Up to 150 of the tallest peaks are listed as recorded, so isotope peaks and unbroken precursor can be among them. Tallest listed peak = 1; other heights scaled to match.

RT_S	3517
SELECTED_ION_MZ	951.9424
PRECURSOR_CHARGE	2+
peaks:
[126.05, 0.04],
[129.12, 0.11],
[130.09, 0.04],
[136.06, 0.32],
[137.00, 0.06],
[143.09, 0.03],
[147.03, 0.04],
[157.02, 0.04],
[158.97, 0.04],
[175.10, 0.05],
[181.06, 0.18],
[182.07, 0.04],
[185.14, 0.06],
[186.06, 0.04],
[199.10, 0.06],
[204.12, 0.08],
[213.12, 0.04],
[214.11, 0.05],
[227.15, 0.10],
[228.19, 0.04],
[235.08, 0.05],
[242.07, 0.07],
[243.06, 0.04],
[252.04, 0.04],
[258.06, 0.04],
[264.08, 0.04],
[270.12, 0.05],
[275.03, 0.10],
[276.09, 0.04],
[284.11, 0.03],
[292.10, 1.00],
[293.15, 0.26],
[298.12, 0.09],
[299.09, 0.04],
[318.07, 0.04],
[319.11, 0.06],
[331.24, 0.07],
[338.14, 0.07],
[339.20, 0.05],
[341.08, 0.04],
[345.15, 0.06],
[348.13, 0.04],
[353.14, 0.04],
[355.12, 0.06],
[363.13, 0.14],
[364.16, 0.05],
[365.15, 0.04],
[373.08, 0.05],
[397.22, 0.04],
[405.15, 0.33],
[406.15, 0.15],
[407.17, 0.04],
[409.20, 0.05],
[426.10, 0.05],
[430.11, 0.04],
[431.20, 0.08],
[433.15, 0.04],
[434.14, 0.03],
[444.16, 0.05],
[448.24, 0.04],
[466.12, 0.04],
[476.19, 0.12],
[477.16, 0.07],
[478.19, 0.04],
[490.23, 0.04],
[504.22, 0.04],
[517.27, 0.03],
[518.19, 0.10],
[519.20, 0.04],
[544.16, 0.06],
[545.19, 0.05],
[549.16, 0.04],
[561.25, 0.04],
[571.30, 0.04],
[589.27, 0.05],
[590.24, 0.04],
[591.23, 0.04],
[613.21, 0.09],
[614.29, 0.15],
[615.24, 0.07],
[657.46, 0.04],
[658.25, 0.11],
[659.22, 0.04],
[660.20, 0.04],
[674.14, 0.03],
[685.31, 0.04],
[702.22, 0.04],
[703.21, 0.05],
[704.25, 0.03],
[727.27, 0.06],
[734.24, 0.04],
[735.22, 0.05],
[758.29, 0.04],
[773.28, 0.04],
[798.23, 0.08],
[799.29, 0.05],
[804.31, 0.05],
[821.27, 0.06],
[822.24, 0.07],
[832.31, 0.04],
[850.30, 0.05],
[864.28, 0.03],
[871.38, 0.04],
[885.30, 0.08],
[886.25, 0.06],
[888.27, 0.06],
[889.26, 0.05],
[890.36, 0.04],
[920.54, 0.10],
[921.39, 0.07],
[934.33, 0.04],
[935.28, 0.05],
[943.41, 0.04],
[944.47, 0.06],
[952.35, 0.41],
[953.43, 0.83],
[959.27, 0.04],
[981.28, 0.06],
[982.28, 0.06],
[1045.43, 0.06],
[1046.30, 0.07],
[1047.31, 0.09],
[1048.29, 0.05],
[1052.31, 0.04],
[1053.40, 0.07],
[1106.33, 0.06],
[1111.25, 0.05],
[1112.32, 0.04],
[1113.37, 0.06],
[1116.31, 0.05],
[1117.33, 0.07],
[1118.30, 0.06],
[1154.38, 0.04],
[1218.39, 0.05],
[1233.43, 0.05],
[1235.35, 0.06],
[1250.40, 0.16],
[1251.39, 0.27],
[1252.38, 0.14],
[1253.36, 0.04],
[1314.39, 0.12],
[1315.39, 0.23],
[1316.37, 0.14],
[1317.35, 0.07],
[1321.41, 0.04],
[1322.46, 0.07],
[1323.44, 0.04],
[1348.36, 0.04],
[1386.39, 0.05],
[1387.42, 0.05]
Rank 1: YQILAPTAC[+57.0215]SGQFM[+15.9949]DGK
Chance of being right: 99%
PTMs: carbamidomethylation on C9 and oxidation on M14; Chemical formula: C82H127N21O27S2; Monoisotopic mass: 1901.8652 Da; Precursor error: +2.7 ppm; Matched intensity: 23%; Bond coverage: 13 of 16; Stretches of unproven order: Y1-Q2, P6-T7, G11-Q12
Peak annotations: 129.12 y1-H2O, 147.03 y1, 204.12 y2, 264.08 a2, 275.03 b2-NH3, 292.10 b2, 319.11 y3, 405.15 b3, 466.12 y4, 490.23 a4, 518.19 b4, 519.20 b4 iso1, 561.25 a5, 571.30 b5-H2O, 589.27 b5, 613.21 y5, 658.25 a6 or y12^2, 798.23 y7, 799.29 y7 iso1, 885.30 y8, 1045.43 y9, 1116.31 y10, 1314.39 y12

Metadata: The origin of the sample is Exaiptasia diaphana. Conditions of this sample: material: host tissue fraction (symbionts removed). enzyme=trypsin. Setup: Orbitrap Fusion Lumos, HCD. Low-resolution MS/MS; allow 0.5 m/z on fragment masses.